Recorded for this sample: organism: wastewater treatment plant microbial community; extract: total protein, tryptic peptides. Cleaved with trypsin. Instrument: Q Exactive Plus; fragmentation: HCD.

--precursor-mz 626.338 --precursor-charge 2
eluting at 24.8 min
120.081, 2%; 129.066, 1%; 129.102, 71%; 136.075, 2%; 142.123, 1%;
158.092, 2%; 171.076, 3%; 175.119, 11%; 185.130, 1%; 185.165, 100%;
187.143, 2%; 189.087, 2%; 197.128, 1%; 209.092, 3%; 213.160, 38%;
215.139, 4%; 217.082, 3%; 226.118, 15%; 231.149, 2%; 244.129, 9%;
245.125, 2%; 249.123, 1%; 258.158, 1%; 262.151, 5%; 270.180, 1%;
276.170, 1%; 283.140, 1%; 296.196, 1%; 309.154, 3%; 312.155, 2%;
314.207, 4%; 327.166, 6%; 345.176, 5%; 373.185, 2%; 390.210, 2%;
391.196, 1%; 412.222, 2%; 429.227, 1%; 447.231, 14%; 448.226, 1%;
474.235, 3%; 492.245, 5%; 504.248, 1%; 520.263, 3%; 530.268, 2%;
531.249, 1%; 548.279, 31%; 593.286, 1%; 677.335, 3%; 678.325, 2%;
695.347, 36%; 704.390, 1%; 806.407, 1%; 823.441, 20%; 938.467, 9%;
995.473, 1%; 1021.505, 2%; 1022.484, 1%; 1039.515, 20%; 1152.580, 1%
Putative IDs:
- VITDKFTGQSR (99%)
Modified residues: none
Monoisotopic mass: 1250.6619 Da
Matched intensity: 75%
From protein: RNA-binding protein (rbpA, B3U4S4)
Residues: 34-44
Precursor neutral mass: 1250.661 Da
Residues the ladder does not order: V1-I2
Ion assignments: 175.12 y1, 262.15 y2, 390.21 y3, 447.23 y4, 548.28 y5, 695.35 y6, 823.44 y7, 412.22 y7^2, 938.47 y8, 1039.52 y9, 520.26 y9^2, 213.16 b2, 314.21 b3, 704.39 b6, 158.09 y1-NH3, 245.13 y2-NH3, 373.19 y3-NH3, 530.27 y5-H2O, 531.25 y5-NH3, 677.34 y6-H2O, 678.33 y6-NH3, 1021.51 y9-H2O, 1022.48 y9-NH3, 296.20 b3-H2O, 185.17 a2, 187.14 int. IT-CO, 189.09 int. TD-CO, 197.13 int. IT-H2O, 215.14 int. IT, 217.08 int. TD, 244.13 int. DK, 249.12 int. FT, 276.17 int. KF, 327.17 int. TDK-H2O, 345.18 int. TDK, 391.20 int. DKF, 492.25 int. TDKF, 120.08 imm F